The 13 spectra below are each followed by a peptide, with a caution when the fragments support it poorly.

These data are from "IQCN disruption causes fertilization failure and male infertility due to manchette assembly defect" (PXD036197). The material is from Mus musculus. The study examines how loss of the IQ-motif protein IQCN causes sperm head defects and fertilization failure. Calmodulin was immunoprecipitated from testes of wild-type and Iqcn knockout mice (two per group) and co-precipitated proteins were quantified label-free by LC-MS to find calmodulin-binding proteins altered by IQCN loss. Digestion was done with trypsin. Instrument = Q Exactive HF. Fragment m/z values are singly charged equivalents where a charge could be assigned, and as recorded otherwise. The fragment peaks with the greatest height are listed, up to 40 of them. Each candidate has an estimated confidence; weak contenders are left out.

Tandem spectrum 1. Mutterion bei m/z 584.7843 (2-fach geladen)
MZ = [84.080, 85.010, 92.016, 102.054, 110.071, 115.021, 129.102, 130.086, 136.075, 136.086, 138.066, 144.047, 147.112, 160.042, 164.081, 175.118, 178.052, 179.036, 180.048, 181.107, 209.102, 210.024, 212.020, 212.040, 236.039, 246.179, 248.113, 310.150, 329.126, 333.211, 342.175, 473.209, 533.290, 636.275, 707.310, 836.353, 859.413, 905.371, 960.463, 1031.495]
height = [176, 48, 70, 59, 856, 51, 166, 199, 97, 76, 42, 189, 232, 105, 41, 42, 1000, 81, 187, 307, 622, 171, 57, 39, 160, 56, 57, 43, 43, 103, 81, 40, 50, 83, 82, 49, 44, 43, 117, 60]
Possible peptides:
#1 HATYYAESVK [99%]
Modified residues: none | Residues whose order the peaks leave open: none
Fragment assignments: y1 +K = 147.112 | y2 +V = 246.179 | y3 +S = 333.211 | y5 +AE = 533.290 | y7 +YY = 859.413 | y8 +T = 960.463 | y9 +A = 1031.495 | b2 +HA = 209.102 | b3 +T = 310.150 | b4 +Y = 473.209 | b5 +Y = 636.275 | b6 +A = 707.310 | b7 +E = 836.353 | y1-H2O = 129.102 | y1-NH3 = 130.086 | b8-H2O = 905.371 | a2 = 181.107 | Imm-K-NH3 = 84.080 | Imm-E = 102.054 | Imm-H = 110.071 | Imm-Y = 136.075

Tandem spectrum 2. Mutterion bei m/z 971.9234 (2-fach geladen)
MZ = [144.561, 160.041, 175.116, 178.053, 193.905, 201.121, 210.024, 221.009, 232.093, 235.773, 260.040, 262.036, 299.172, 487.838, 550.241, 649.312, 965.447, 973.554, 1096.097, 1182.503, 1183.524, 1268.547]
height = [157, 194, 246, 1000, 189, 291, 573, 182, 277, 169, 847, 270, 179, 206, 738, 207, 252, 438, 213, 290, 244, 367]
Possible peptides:
#1 SGSLSDQSSETSQVSQC[Carbamidomethyl]R [90%]
Modified residues: carbamidomethylation on C17 | Residues whose order the peaks leave open: S1-S3, L4-Q7, S8-E10, T11-Q13, S15-C17
Fragment assignments: y1 +R = 175.116 | y4 +SQC[Carbamidomethyl] = 550.241 | y5 +V = 649.312 | y8 +TSQ = 965.447 | y11 +SSE = 1268.547 | b3 +SGS = 232.093

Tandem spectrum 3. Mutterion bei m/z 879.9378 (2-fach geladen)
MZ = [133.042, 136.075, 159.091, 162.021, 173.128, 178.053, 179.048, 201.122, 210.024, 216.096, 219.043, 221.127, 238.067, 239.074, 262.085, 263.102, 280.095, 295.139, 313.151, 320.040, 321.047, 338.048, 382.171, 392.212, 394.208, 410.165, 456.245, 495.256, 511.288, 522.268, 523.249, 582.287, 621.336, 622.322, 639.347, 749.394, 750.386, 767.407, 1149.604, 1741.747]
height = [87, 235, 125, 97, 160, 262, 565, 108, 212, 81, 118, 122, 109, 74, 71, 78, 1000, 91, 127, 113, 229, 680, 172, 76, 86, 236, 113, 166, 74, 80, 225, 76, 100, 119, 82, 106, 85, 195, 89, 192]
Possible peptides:
#1 QSGPGLVQPSQSLSITC[Carbamidomethyl] [90%]
Modified residues: carbamidomethylation on C17 | Residues whose order the peaks leave open: Q1-S2, G3-V7, P9-I15
Fragment assignments: y1 +C[Carbamidomethyl] = 179.048 | y2 +T = 280.095 | b2 +QS = 216.096 | b7 = 639.347 | b8 +Q = 767.407 | y2-H2O = 262.085 | b5-NH3 = 410.165 | b6-H2O = 522.268 | b6-NH3 = 523.249 | b7-H2O = 621.336 | b7-NH3 = 622.322 | b8-H2O = 749.394 | b8-NH3 = 750.386 | internal SL-CO = 173.128 | internal SL = 201.122 | internal QPS-H2O = 295.139 | internal QPS = 313.151 | Imm-C(cam) = 133.042

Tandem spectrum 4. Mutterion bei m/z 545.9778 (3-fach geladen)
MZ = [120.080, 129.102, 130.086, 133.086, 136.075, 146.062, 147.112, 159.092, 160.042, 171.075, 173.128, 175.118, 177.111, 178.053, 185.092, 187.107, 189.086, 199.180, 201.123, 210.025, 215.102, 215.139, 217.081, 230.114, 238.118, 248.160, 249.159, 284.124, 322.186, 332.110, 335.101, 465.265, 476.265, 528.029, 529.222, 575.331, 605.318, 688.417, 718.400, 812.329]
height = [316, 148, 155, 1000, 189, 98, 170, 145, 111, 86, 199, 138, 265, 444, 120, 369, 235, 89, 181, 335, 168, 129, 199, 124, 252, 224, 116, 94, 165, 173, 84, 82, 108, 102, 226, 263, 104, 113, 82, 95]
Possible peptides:
#1 LAHPGVITQIEIDTK at M+1 [99%]
Modified residues: none | Residues whose order the peaks leave open: L1-H3, P4-G5, T8-Q9, E11-D13
Fragment assignments: y1 +K = 147.112 | y2 +T = 248.160 | y5 +EID = 605.318 | y6 +I = 718.400 | b3 +LAH = 322.186 | b5 +PG = 476.265 | b6 +V = 575.331 | b7 +I = 688.417 | y1-H2O = 129.102 | y1-NH3 = 130.086

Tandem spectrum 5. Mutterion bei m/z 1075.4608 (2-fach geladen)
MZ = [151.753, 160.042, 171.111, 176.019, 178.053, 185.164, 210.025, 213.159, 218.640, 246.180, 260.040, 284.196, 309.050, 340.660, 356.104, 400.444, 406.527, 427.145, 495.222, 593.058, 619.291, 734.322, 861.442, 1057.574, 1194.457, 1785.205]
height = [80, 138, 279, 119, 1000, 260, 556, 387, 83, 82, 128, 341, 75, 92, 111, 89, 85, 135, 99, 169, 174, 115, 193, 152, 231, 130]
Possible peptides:
#1 LVAVEEDAESEDEDEEDVK [90%]
Modified residues: none | Residues whose order the peaks leave open: L1-V2, V4-E9, S10-E13, E15-D17, V18-K19
Fragment assignments: y2 +VK = 246.180 | y5 +EED = 619.291 | y6 +D = 734.322 | y10 = 1194.457 | b2 +LV = 213.159 | b3 +A = 284.196 | a2 = 185.164

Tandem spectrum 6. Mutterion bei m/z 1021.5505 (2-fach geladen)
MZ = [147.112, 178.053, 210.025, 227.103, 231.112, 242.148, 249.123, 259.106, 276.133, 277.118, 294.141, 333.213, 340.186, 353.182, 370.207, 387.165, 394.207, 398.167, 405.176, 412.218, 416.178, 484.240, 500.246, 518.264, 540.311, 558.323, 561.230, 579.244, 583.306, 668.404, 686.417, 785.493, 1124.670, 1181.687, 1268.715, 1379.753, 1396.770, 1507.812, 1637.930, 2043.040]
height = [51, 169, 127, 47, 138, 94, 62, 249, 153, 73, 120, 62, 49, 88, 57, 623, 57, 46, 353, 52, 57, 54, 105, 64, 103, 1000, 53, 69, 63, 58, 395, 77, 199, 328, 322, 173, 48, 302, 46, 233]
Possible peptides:
#1 EFQLQQSGPELVKPGASVK [99%]
Modified residues: none | Residues whose order the peaks leave open: E1-F2, P9-L11, P14-A16, S17-V18
Fragment assignments: y1 +K = 147.112 | y3 +SV = 333.213 | y6 +PGA = 558.323 | y7 +K = 686.417 | y8 +V = 785.493 | y11 +PEL = 1124.670 | y12 +G = 1181.687 | y13 +S = 1268.715 | y14 +Q = 1396.770 | y16 +LQ = 1637.930 | b2 +EF = 277.118 | b3 +Q = 405.176 | b4 +L = 518.264 | y6-H2O = 540.311 | y7-H2O = 668.404 | y14-NH3 = 1379.753 | y15-NH3 = 1507.812 | b2-H2O = 259.106 | b3-H2O = 387.165 | b4-H2O = 500.246 | a2 = 249.123 | internal PE = 227.103 | internal QL = 242.148 | internal FQ = 276.133 | internal PEL = 340.186 | internal QLQ = 370.207 | internal PGASV = 412.218

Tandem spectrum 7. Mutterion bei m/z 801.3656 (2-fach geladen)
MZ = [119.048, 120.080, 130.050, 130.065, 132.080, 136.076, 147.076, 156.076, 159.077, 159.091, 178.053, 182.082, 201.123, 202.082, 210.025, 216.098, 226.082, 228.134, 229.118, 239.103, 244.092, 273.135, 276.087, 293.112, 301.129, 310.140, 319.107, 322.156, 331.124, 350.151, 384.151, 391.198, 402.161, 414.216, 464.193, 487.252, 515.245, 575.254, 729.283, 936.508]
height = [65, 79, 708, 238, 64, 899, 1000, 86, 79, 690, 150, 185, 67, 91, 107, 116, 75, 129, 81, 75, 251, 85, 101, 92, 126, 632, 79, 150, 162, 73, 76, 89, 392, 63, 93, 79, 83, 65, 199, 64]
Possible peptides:
#1 ASQDISNYLNWYQ [80%]
Fragment assignments: y1 +Q = 147.076 | y2 +Y = 310.140 | b2 +AS = 159.077 | b4 +QD = 402.161 | b5 +I = 515.245 | y1-NH3 = 130.050 | y2-NH3 = 293.112 | b4-H2O = 384.151 | a5 = 487.252 | internal IS = 201.123 | internal SN = 202.082 | internal SQ = 216.098 | internal LN = 228.134 | internal DI = 229.118 | internal QD = 244.092 | internal NW-CO = 273.135 | internal NW = 301.129 | internal WY-CO = 322.156 | internal SQD = 331.124 | internal WY = 350.151 | internal NYL = 391.198 | internal LNW = 414.216 | internal NWY = 464.193 | Imm-Y = 136.076 | Imm-W = 159.091

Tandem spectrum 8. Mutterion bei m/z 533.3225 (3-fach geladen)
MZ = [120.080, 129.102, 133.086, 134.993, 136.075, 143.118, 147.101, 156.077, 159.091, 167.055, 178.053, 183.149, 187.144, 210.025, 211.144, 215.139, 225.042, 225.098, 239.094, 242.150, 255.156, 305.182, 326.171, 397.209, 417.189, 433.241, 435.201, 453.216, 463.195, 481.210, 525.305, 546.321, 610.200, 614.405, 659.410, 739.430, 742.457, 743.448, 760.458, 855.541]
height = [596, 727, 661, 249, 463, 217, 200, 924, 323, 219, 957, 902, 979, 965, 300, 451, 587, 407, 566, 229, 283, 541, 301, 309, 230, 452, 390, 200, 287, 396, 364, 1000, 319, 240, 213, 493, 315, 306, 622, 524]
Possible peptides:
#1 TIKPLDAVTIIQSAK [99%]
Modified residues: none | Residues whose order the peaks leave open: T1-I2, K3-A7, S13-K15
Fragment assignments: y3 +SAK = 305.182 | y4 +Q = 433.241 | y5 +I = 546.321 | y6 +I = 659.410 | y7 +T = 760.458 | b2 +TI = 215.139 | b7 = 739.430 | y1-H2O = 129.102 | a2 = 187.144 | internal PLD = 326.171 | internal PLDA = 397.209

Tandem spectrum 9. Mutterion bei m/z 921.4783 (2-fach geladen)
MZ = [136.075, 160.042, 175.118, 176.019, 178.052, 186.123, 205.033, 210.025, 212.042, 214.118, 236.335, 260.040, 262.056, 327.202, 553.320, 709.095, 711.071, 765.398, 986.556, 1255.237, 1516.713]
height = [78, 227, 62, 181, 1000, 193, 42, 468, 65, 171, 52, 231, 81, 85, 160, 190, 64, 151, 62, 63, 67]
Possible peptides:
#1 NVIYDSSGLKPDHIQR [90%]
Modified residues: none | Residues whose order the peaks leave open: N1-V2, Y4-K10, P11-D12, H13-Q15
Fragment assignments: y1 +R = 175.118 | y4 +HIQ = 553.320 | y6 +PD = 765.398 | b2 +NV = 214.118 | b3 +I = 327.202 | a2 = 186.123 | Imm-Y = 136.075

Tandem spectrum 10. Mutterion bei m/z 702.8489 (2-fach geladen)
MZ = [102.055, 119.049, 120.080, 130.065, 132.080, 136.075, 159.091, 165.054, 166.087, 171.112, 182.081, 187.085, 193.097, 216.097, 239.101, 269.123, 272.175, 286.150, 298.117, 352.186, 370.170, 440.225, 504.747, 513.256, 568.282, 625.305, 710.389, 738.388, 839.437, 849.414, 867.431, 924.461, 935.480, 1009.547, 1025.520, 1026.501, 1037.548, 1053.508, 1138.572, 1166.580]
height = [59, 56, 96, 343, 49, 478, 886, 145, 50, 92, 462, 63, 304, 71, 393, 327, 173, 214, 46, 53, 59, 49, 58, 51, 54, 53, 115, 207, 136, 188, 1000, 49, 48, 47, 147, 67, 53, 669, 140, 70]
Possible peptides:
#1 QSHGKSLEWIGY [95%]
Modified residues: none | Residues whose order the peaks leave open: Q1-S2, H3-S6
Fragment assignments: y1 +Y = 182.081 | y2 +G = 239.101 | y3 +I = 352.186 | b2 +QS = 216.097 | b6 = 625.305 | b7 +L = 738.388 | b8 +E = 867.431 | b9 +W = 1053.508 | b8-H2O = 849.414 | a7 = 710.389 | a8 = 839.437 | a9 = 1025.520 | internal IG = 171.112 | Imm-E = 102.055 | Imm-Y = 136.075 | Imm-W = 159.091

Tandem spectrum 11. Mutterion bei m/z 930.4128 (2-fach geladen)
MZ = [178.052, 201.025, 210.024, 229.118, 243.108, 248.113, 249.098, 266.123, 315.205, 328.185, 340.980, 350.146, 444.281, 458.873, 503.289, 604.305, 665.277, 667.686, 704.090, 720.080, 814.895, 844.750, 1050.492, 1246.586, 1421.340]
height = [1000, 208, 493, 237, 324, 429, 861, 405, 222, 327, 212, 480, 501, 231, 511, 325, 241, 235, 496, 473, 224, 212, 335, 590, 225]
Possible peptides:
#1 QHTSC[Carbamidomethyl]PVGQTC[Carbamidomethyl]C[Carbamidomethyl]PSLK [90%]
Modified residues: carbamidomethylation on C5, carbamidomethylation on C11 and carbamidomethylation on C12 | Residues whose order the peaks leave open: Q1-H2, T3-C5, P6-C11, P13-K16
Fragment assignments: y4 = 444.281 | y5 +C[Carbamidomethyl] = 604.305 | y11 = 1246.586 | b2 +QH = 266.123 | b2-H2O = 248.113 | b2-NH3 = 249.098 | b3-NH3 = 350.146

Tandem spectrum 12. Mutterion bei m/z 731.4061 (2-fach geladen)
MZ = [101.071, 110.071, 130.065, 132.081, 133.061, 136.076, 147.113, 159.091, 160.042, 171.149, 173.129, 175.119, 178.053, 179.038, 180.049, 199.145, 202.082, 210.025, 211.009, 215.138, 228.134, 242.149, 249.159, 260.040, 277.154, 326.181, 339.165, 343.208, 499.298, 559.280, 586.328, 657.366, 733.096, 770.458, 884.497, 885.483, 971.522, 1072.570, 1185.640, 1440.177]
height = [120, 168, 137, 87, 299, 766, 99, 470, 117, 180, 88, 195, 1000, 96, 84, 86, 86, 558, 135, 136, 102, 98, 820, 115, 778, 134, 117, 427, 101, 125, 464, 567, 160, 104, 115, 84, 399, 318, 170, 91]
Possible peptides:
#1 IYLTSNLASGVPAR [99%]
Modified residues: none | Residues whose order the peaks leave open: I1-Y2, G10-V11, P12-A13
Fragment assignments: y1 +R = 175.119 | y3 +PA = 343.208 | y5 +GV = 499.298 | y6 +S = 586.328 | y7 +A = 657.366 | y8 +L = 770.458 | y9 +N = 884.497 | y10 +S = 971.522 | y11 +T = 1072.570 | b2 +IY = 277.154 | y3-NH3 = 326.181 | a2 = 249.159 | internal SN = 202.082 | internal LT = 215.138 | internal NL = 228.134 | Imm-Y = 136.076

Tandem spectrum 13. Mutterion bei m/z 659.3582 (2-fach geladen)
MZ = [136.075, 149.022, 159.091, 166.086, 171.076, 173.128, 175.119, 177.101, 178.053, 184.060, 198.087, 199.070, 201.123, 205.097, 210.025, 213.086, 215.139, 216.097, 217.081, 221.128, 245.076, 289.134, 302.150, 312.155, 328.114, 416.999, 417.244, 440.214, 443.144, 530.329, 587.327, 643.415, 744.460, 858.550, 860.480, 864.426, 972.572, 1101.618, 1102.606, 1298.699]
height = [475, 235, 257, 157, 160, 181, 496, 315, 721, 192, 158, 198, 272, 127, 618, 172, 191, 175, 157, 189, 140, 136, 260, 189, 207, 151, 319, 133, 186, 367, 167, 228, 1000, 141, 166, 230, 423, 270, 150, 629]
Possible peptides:
#1 QSEDITLILER at M+1 [99%]
Modified residues: none | Residues whose order the peaks leave open: Q1-S2, D4-I5, L9-E10
Fragment assignments: y1 +R = 175.119 | y3 +LE = 417.244 | y4 +I = 530.329 | y5 +L = 643.415 | y6 +T = 744.460 | y8 +DI = 972.572 | y9 +E = 1101.618 | b2 +QS = 216.097 | b2-H2O = 198.087 | b2-NH3 = 199.070 | b3-NH3 = 328.114 | b4-NH3 = 443.144